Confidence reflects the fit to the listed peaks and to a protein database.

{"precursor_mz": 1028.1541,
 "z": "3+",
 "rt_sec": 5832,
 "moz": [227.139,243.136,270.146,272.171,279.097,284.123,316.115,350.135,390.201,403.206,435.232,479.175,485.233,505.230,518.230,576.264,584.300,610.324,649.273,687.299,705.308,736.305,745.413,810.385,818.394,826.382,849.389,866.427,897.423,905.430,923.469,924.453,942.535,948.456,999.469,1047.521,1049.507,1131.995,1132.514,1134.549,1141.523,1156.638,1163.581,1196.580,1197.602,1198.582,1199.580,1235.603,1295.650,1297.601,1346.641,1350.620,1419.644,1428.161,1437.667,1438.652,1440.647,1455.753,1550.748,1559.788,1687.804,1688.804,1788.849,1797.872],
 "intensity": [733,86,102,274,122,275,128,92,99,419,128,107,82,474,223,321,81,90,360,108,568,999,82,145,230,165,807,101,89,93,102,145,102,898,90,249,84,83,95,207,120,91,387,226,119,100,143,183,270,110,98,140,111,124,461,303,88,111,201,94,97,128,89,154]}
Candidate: no peptide assigned
Precursor neutral mass: 3081.440 Da

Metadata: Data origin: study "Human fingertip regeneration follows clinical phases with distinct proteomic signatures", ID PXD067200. organism=Homo sapiens. The proteins were cleaved with trypsin. Note that the instrument was Q Exactive HF.